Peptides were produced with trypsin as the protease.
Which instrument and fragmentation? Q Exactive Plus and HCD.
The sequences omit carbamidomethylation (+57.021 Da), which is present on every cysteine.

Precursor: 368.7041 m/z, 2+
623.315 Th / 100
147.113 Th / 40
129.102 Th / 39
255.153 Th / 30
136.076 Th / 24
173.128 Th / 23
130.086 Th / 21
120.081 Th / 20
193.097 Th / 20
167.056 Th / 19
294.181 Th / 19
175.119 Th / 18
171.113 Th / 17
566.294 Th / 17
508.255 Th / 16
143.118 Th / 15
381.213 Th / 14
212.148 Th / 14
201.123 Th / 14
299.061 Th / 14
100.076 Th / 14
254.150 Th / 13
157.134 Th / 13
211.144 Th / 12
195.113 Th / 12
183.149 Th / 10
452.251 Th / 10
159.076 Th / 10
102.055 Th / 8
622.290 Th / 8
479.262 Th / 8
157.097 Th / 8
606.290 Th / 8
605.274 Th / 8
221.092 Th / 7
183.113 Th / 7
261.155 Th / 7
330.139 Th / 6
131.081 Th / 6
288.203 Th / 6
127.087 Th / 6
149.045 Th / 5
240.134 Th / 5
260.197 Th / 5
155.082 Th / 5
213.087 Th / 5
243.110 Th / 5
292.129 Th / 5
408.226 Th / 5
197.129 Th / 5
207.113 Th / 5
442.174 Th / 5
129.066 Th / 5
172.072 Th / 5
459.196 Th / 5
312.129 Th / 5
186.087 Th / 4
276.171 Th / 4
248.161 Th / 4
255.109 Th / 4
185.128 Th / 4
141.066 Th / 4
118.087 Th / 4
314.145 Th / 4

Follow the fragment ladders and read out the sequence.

Neutral mass 735.394 Da (precursor m/z 368.7041, 2+).

The y-ion series, read from the C-terminus, with a start of 19.018 (water plus a proton):
y1 147.113: +128.095 = K
y2 294.181: +147.068 = F
y3 381.213: +87.032 = S
y4 452.251: +71.038 = A
y5 566.294: +114.043 = N
y6 623.315: +57.021 = G
Gap from the last y ion to MH+: 113.09 = L/I

Answer: the peptide is IGNASFK, with calculated mass 735.392 Da. The ladders do not distinguish L from I.

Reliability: 99%
Fragment ions: 120.081 -> Imm-F, 129.102 -> y1-H2O, 130.086 -> y1-NH3, 143.118 -> a2, 147.113 -> y1, 171.113 -> b2, 243.110 -> internal GNA, 276.171 -> y2-H2O, 294.181 -> y2, 330.139 -> internal GNAS, 381.213 -> y3, 452.251 -> y4, 566.294 -> y5, 606.290 -> y6-NH3, 623.315 -> y6